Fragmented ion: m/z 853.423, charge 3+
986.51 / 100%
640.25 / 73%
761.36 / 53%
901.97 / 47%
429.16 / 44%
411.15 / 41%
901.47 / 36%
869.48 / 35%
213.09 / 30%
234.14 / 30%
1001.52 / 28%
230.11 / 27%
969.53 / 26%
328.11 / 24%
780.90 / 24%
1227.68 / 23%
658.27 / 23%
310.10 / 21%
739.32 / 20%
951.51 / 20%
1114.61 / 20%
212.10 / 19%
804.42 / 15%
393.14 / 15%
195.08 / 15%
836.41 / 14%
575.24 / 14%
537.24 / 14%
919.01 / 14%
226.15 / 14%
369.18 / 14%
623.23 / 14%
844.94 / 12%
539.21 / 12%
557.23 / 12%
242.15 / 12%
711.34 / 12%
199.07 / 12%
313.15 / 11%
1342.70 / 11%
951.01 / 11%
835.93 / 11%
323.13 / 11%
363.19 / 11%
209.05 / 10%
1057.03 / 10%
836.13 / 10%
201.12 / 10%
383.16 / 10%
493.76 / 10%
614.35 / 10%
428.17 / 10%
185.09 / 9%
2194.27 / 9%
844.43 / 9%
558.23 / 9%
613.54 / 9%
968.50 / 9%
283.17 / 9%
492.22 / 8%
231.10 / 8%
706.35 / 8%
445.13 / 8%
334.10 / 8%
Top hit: [-17.0265]-QSETQTVLQM[+15.9949]ADLKPKPATEESK, confident, 99%
PTMs: cyclisation to pyroglutamate on the N-terminus and oxidation on M10 | Chemical formula: C108H180N28O41S | Calculated mass: 2557.2581 Da | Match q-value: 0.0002 | From protein: Putative Nitrite oxidoreductase, cytochrome c containing membrane subunit (NITMOv2_3640, A0A0K2GHE3) | Location: 166-188 | Neutral mass: 2557.247 Da | Order not shown by the fragments: Q1-S2, M10-A11, P15-K16, P17-T19, S22-K23
Annotation:
199.07 b2
201.12 int TV
212.10 int TQ-H2O
213.09 int ET-H2O
226.15 int KP
230.11 int TQ
231.10 int ET
234.14 y2
242.15 int LQ
310.10 b3-H2O
328.11 b3
334.10 int M[+15.9949]AD
363.19 y3
411.15 b4-H2O
429.16 b4
492.22 y4
493.76 y9^2+
539.21 b5-H2O
614.35 y11^2+
640.25 b6-H2O
658.27 b6
739.32 b7-H2O
761.36 y7
780.90 y14^2+
835.93 y15-H2O^2+
836.41 y15-NH3^2+
844.94 y15^2+
901.47 y16^2+
901.97 y16^2+ M+1
951.01 y17^2+
951.51 y17^2+ M+1
968.50 y9-H2O
969.53 y18-CH4SO^2+
986.51 y9
1001.52 y18^2+
1057.03 y19-NH3^2+
1114.61 y10
1227.68 y11
1342.70 y12

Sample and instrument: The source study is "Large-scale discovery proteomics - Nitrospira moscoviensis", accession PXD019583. The sample was taken from Nitrospira moscoviensis. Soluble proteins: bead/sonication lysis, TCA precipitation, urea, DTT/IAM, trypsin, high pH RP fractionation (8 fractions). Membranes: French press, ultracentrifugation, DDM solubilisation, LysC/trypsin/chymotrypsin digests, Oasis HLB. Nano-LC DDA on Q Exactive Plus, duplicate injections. The sample: run type: fraction series; strain: M-1; genome: NZ_CP011801.1; material: cells; medium: NOB mineral salts medium with nitrite; setting: membrane bioreactor, steady state; extract: soluble protein fraction, high pH reversed-phase fractionated; fraction: high pH fraction 3. Cleaved with trypsin.